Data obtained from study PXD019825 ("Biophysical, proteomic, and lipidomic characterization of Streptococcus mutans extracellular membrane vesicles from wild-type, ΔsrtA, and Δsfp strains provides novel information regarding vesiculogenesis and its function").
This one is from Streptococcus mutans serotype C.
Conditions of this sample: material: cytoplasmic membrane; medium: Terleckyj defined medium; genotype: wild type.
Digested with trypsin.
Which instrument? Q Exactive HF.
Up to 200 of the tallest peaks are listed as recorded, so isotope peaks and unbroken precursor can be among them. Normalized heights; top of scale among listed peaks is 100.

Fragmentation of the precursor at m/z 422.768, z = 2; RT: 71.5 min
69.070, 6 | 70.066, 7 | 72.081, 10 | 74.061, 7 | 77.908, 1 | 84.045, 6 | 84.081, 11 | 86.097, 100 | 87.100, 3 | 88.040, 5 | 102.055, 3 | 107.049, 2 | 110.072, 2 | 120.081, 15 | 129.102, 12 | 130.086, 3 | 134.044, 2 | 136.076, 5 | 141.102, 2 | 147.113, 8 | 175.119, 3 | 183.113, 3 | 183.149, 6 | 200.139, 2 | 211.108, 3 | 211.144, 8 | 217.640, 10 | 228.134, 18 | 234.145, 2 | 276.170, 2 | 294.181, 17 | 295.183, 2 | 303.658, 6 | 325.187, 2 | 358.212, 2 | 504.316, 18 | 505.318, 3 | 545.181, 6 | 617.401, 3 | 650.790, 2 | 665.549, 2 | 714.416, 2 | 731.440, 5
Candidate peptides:
1. INLPIFK 0.99
Modifications: none; Monoisotopic mass: 843.5218 Da; Bond coverage: 5 of 6; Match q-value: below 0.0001; Neutral mass: 843.521 Da; Stretches of unproven order: P4-I5
Peaks accounted for: 70.066 Imm-P | 84.081 Imm-K-17 | 86.097 Imm-L/I | 87.100 Imm-L/I iso1 | 120.081 Imm-F | 129.102 y1-18 | 130.086 y1-17 | 147.113 y1 | 183.149 int. LP-28 | 200.139 a2 | 211.108 b2-17 | 211.144 int. LP | 228.134 b2 | 276.170 y2-18 | 294.181 y2 | 295.183 y2 iso1 | 325.187 int. NLP | 358.212 int. PIF | 504.316 y4 | 505.318 y4 iso1 | 617.401 y5 | 714.416 y6-17 | 731.440 y6